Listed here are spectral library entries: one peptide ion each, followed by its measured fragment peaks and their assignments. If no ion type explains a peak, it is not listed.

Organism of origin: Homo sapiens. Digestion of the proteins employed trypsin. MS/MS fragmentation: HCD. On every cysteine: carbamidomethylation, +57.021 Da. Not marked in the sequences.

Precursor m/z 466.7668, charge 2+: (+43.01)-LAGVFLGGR
228.1339 281 b2
285.1548 520 b3
289.1605 230 y3
384.2223 114 b4
402.2449 207 y4
549.3133 999 y5
648.3795 196 y6
705.4016 785 y7
776.4387 731 y8
Assignment confidence: high, 99%

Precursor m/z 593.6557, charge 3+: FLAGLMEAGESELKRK
120.0815 999 imm. F
129.1029 54 y1-H2O
233.1656 919 a2
242.1507 212 internal LAG
261.0913 106 internal ME
261.1606 292 b2
303.2148 101 y2
332.1287 64 internal MEA
431.3110 47 y3
509.2902 93 y9^2
544.3945 81 y4
564.8063 58 y10-H2O^2
573.8108 71 y10^2
639.3320 188 y11^2
673.4394 41 y5
724.3851 152 y13^2
750.8987 53 y14-H2O^2
751.3969 63 y14-NH3^2
759.9038 482 y14^2
816.4483 45 y15^2
946.5347 300 y8
1000.5393 41 y9-NH3
1017.5721 326 y9
1128.6056 40 y10-H2O
1146.6166 176 y10
1277.6559 63 y11
Assignment confidence: high, 99%